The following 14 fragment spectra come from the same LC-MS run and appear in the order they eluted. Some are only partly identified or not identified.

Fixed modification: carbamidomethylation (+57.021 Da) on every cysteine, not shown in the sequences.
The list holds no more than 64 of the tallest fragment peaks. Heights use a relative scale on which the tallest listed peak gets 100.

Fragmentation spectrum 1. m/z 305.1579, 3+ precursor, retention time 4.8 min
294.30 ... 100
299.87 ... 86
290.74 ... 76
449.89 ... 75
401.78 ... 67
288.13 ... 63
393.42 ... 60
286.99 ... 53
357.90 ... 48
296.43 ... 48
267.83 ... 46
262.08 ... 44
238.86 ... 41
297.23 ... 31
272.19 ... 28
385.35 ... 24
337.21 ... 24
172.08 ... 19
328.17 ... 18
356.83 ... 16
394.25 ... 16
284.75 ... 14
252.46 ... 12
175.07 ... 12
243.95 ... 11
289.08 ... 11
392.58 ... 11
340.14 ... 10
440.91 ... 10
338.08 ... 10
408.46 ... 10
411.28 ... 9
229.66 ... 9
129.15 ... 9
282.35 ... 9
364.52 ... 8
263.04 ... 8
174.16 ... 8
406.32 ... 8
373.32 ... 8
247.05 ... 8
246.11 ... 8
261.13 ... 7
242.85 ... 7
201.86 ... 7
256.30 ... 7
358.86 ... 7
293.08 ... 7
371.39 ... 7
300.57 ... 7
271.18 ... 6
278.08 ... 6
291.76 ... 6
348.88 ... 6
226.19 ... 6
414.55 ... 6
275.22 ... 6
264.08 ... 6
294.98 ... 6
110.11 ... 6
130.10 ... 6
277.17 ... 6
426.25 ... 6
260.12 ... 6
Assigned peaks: nothing assigned
Top candidate: unassigned

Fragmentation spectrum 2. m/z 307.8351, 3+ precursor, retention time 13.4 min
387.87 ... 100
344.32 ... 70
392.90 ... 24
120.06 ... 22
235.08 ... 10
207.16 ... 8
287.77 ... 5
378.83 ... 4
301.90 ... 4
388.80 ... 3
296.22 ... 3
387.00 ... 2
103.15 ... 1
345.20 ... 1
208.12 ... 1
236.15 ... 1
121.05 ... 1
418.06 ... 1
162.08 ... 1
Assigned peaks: y5++ at 287.77, y6++ +I at 344.32, y7++ +S at 387.87, b2+ +FS at 235.08, y7-H2O++ at 378.83, a2+ at 207.16, precursor-H2O+++ at 301.90, Imm-F at 120.06
Top candidate: FSIREGGR
How sure: 0.90
Bond coverage: 3 of 7
Protein's organism: Bacillus subtilis

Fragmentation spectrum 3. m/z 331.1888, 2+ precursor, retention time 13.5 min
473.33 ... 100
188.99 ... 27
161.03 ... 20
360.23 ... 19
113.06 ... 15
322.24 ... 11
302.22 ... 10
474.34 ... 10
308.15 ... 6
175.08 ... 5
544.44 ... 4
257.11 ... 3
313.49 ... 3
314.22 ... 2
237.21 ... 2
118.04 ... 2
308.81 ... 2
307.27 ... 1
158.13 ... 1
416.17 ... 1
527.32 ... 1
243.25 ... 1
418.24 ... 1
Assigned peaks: y1+ +R at 175.08, y4+ +GGA at 360.23, y5+ +I at 473.33, y5++ at 237.21, b2+ +TS at 188.99, b3+ +I at 302.22, b5+ +GG at 416.17, a2+ at 161.03, precursor-H2O++ at 322.24, y5+ 13C at 474.34
Top candidate: TSIGGAR
How sure: 0.70

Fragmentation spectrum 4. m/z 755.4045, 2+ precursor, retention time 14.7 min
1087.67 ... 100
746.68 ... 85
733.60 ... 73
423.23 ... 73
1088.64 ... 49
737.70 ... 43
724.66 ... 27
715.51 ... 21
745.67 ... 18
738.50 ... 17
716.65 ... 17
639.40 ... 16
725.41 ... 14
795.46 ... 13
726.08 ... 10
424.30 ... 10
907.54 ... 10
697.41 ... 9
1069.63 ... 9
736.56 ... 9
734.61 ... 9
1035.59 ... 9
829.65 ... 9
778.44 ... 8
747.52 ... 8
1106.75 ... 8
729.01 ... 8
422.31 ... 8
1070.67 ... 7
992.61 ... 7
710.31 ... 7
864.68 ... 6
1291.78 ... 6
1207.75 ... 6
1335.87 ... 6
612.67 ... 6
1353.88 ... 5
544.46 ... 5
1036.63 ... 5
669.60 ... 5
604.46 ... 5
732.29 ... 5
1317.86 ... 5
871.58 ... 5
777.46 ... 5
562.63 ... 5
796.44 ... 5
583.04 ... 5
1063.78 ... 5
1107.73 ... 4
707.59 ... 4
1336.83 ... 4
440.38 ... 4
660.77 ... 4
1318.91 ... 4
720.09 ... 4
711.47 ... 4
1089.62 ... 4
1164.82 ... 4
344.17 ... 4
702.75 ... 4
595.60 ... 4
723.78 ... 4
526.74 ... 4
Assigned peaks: y3+ +FTR at 423.23, y5+ +TD at 639.40, y6+ +R at 795.46, y11++ at 669.60, y12++ +T at 720.09, b7+ at 715.51, b8+ +R at 871.58, b10+ +TD at 1087.67, b12+ +FT at 1335.87, y6-H2O+ at 777.46, y6-NH3+ at 778.44, y7-NH3+ at 907.54, y8-NH3+ at 1035.59, y10-NH3+ at 1207.75, b5-H2O+ at 440.38, b7-H2O+ at 697.41, b10-H2O+ at 1069.63, b12-H2O+ at 1317.86, precursor-H2O++ at 746.68, y3+ 13C at 424.30, y6+ 13C at 796.44, y8-NH3+ 13C at 1036.63, b10+ 13C at 1088.64, b12-H2O+ 13C at 1318.91, b12+ 13C at 1336.83
Top candidate: ATLTAKERTDFTR
How sure: 0.99
Bond coverage: 6 of 12
Protein's organism: Bacillus subtilis

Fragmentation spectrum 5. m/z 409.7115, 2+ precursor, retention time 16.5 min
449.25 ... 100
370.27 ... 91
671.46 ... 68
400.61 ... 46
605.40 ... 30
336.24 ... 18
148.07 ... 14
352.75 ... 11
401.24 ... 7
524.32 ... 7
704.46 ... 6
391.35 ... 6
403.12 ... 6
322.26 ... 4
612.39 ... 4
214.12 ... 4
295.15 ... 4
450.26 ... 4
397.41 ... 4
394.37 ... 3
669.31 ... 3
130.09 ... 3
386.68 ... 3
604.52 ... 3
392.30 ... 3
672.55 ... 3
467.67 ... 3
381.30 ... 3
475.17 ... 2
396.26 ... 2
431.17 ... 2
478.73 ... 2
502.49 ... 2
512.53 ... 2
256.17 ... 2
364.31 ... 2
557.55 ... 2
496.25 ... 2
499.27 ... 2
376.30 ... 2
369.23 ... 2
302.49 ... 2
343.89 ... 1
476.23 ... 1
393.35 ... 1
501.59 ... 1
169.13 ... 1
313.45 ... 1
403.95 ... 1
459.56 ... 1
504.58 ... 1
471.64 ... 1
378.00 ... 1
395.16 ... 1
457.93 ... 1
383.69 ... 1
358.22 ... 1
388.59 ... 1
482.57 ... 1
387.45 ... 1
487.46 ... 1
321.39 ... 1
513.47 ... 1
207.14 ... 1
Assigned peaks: nothing assigned
Top candidate: no reliable match

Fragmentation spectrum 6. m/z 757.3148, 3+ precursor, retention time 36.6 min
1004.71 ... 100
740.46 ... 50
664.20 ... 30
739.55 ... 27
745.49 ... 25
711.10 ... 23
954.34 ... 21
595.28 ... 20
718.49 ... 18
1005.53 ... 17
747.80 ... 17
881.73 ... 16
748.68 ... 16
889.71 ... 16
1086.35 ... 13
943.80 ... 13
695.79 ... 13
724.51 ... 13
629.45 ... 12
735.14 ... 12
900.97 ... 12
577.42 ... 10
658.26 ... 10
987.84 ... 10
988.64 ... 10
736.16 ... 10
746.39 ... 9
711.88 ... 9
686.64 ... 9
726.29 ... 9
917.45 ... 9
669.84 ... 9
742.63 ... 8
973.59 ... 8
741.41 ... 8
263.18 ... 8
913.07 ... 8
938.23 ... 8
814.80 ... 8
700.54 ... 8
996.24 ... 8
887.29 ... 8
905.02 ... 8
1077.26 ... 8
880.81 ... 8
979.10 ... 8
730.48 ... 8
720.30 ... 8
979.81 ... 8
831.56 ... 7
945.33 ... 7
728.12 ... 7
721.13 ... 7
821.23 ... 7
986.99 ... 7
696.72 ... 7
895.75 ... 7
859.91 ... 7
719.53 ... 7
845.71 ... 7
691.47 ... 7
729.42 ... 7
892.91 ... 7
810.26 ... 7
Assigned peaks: y11++ at 711.10, y14++ +QND at 889.71, y15++ +E at 954.34, y16++ +T at 1004.71, y17++ +Y at 1086.35, y17+++ at 724.51, b2+ +VY at 263.18, b6+ at 735.14, b16-H2O++ at 973.59
Top candidate: VYTEQNDMGHWDVCDICK
How sure: 0.35

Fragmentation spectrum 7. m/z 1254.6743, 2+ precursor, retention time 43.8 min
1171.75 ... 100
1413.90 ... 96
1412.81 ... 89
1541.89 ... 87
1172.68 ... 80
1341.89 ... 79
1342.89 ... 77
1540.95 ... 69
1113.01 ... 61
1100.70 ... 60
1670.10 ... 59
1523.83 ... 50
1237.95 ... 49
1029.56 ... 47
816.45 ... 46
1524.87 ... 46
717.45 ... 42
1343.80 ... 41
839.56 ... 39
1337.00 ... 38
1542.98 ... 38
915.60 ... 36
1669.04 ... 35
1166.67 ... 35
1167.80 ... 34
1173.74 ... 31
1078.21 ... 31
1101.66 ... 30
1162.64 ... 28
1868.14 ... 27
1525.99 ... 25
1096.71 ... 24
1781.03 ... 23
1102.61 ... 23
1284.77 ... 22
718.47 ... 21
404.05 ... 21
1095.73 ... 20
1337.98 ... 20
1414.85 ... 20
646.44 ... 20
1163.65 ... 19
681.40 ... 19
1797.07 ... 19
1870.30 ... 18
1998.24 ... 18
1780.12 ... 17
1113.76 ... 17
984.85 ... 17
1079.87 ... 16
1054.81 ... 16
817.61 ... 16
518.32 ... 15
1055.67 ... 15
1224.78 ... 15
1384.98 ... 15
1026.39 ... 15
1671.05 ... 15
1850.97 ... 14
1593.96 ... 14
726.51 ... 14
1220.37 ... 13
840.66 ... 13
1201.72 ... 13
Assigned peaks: nothing assigned
Top candidate: unknown

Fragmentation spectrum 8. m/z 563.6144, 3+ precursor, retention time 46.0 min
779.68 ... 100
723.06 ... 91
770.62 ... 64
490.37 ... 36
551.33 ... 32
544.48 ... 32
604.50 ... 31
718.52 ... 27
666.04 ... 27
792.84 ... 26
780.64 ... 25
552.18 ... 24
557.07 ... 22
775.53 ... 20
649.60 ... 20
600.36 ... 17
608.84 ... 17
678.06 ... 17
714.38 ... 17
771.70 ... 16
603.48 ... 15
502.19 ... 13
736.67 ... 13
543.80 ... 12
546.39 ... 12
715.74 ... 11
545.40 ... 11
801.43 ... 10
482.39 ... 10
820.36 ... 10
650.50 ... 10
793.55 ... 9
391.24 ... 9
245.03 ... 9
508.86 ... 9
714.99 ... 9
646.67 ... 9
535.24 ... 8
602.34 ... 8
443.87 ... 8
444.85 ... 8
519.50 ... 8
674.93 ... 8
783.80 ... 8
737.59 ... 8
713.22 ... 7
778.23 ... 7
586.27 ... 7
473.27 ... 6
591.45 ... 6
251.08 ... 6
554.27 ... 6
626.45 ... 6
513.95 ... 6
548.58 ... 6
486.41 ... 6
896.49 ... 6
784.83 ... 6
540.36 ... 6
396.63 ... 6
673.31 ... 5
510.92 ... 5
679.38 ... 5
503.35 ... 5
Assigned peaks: y4+ at 473.27, y5+ +E at 602.34, y10++ at 543.80, y14++ at 801.43, b4+ at 490.37, b10++ at 544.48, b11++ +E at 608.84, b12++ +N at 666.04, b13++ +P at 714.38, y2-NH3+ at 245.03
Top candidate: SWTDIVSAVKENPDK
How sure: 0.55

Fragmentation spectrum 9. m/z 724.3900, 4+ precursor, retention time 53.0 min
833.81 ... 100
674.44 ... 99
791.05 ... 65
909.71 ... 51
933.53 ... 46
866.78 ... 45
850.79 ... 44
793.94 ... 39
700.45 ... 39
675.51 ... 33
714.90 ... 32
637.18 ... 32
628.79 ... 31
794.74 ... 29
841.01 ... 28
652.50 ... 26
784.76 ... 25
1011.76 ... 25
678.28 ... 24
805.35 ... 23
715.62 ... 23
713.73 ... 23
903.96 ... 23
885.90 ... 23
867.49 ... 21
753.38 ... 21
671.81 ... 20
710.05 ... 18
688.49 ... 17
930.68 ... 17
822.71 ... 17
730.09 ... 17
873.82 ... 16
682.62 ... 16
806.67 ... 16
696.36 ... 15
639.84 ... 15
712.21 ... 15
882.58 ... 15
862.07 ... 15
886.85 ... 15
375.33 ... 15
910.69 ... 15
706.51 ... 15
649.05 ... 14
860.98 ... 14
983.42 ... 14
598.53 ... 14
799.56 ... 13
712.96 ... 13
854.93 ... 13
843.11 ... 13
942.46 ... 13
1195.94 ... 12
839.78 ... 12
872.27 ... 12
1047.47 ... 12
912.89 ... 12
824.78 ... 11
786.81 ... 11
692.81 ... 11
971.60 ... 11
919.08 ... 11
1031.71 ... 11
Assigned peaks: nothing assigned
Top candidate: not identified

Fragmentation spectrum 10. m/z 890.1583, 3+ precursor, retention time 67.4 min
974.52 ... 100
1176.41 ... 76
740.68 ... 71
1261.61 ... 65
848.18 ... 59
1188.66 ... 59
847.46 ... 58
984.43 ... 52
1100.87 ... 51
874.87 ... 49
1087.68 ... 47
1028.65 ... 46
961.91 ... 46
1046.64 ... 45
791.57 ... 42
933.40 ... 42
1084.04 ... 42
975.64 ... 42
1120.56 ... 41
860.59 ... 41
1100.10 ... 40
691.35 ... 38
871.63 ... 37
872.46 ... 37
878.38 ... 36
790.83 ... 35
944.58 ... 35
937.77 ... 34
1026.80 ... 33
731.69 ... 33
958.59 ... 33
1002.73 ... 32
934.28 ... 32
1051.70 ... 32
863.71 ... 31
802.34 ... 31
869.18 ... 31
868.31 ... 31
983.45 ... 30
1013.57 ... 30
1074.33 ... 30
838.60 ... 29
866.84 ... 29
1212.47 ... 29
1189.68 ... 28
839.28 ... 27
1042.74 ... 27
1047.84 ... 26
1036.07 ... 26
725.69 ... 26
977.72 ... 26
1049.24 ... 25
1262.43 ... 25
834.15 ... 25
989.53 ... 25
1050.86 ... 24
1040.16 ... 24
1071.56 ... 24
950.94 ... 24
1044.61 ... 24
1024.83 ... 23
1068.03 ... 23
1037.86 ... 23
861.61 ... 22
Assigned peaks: nothing assigned
Top candidate: no peptide assigned

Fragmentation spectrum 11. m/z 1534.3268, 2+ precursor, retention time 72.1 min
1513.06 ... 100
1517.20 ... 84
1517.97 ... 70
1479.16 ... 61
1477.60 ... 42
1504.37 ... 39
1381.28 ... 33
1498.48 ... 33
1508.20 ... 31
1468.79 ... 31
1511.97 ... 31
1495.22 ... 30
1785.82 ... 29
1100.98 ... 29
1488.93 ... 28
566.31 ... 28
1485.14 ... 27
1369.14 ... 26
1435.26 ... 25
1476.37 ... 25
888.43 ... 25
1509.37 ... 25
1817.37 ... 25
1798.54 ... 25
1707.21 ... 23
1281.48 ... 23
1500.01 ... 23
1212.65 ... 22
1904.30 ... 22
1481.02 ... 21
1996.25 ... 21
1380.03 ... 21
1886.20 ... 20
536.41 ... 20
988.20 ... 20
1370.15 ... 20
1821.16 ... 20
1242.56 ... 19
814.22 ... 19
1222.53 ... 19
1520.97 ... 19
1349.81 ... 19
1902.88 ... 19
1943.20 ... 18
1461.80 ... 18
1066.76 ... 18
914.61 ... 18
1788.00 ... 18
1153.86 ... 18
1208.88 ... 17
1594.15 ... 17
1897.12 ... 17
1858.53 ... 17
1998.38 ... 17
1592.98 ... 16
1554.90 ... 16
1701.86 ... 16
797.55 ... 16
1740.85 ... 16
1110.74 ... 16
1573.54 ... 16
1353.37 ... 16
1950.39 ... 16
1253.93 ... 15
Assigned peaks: nothing assigned
Top candidate: no confident match

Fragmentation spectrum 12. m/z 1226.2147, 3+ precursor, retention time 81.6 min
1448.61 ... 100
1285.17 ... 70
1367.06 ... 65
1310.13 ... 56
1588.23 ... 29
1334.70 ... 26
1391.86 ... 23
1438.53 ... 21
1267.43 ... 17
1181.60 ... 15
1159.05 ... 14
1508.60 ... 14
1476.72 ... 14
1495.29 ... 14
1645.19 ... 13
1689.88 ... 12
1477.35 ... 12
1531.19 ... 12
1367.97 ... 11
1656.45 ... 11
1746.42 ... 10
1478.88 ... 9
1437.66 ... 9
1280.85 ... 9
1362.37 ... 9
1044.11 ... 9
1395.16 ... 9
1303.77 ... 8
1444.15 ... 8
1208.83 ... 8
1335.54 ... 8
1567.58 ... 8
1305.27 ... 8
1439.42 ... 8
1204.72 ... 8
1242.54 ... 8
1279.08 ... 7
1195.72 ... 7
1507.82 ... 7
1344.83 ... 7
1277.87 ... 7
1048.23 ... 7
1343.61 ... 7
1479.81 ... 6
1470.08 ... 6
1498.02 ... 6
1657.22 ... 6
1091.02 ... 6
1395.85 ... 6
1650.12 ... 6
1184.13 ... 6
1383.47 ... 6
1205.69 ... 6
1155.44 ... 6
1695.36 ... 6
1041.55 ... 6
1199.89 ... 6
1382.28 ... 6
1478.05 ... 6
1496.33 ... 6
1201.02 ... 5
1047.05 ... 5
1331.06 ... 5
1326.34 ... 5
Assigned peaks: nothing assigned
Top candidate: no peptide assigned

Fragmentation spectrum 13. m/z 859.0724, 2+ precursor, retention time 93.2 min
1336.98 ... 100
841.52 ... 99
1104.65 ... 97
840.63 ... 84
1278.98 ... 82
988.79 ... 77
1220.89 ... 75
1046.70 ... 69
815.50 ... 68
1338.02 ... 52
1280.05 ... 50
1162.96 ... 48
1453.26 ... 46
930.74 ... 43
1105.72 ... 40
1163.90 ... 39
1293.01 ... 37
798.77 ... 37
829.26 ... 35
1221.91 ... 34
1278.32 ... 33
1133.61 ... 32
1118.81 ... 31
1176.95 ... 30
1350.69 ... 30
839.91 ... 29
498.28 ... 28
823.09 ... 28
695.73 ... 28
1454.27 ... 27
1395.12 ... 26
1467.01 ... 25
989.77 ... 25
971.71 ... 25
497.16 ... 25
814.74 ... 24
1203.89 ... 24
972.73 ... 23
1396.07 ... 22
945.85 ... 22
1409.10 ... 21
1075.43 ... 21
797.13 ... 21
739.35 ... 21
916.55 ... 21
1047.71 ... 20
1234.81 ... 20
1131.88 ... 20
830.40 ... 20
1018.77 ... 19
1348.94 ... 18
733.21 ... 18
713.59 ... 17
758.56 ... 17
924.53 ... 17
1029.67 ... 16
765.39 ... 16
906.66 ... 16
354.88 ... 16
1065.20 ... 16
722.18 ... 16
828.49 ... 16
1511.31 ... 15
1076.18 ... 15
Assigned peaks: nothing assigned
Top candidate: not identified

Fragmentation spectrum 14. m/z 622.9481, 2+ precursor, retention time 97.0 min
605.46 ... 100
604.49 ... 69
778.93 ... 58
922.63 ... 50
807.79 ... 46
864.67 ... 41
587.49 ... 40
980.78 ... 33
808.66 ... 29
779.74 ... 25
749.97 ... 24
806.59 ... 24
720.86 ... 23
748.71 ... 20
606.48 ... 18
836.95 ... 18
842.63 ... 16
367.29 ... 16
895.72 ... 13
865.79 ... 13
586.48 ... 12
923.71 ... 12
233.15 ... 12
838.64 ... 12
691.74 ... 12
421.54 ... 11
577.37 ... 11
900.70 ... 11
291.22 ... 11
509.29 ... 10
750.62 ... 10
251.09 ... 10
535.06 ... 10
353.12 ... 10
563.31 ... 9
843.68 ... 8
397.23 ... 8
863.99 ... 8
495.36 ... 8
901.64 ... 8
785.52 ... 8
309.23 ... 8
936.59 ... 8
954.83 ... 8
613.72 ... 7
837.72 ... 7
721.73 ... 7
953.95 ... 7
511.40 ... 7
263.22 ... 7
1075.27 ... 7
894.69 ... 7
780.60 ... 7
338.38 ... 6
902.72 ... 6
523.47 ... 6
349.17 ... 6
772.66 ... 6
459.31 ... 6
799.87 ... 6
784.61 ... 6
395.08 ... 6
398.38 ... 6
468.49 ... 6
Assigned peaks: nothing assigned
Top candidate: none found

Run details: This one is from Bacillus subtilis subsp. subtilis str. 168. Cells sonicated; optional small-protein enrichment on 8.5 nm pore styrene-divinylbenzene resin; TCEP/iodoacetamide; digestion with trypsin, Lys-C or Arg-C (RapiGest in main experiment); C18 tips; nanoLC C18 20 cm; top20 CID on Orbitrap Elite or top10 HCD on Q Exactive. Experimental condition: strain: 168 trp+; material: cells (intracellular proteins); extract: Arg-C digest; method: LTQ Orbitrap Elite, CID. Peptides were produced with trypsin as the protease. Fragmented using CID. Fragment tolerance: 0.5 m/z.